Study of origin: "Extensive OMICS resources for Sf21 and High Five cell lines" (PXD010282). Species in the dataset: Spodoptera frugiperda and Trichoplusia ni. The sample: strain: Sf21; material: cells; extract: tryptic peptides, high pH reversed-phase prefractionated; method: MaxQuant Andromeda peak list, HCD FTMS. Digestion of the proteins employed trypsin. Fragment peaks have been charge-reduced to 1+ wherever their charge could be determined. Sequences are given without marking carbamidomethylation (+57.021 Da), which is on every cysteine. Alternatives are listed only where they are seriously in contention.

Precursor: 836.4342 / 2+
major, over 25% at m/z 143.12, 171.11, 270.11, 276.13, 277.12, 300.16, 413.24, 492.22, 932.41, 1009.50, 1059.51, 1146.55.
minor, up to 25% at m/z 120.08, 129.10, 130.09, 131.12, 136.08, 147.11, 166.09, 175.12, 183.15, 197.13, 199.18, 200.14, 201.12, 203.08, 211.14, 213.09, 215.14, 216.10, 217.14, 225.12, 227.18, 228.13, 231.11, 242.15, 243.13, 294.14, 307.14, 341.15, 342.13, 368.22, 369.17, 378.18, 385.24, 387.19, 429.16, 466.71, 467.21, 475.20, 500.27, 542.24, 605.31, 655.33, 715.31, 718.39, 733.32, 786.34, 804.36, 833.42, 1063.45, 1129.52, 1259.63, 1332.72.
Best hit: GLELISPEDLLNACK (confidence 0.99)
Elemental formula: C72H122N18O25S
Theoretical neutral mass: 1670.8549 Da
Precursor mass error: -0.6 ppm
Bonds covered: 12 of 14
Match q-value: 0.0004
Observed mass: 1670.854 Da
Order not fixed by the main ion series: G1-L2, P7-E8
Fragment matches: 147.11: y1+ +K, 307.14: y2+ +C, 378.18: y3+ +A, 492.22: y4+ +N, 605.31: y5+ +L, 718.39: y6+ +L, 833.42: y7+ +D, 1059.51: y9+ +PE, 1146.55: y10+ +S, 1259.63: y11+ +I, 171.11: b2+ +GL, 300.16: b3+ +E, 413.24: b4+ +L, 129.10: y1-H2O+, 130.09: y1-NH3+, 475.20: y4-NH3+, 1129.52: y10-NH3+, 143.12: a2+, 385.24: a4+, 199.18: int LI-CO, 200.14: int LN-CO, 201.12: int IS, 215.14: int LE-CO, 225.12: int LE-H2O, 227.18: int LI, 228.13: int LN, 243.13: int LE, 342.13: int PED, 429.16: int SPED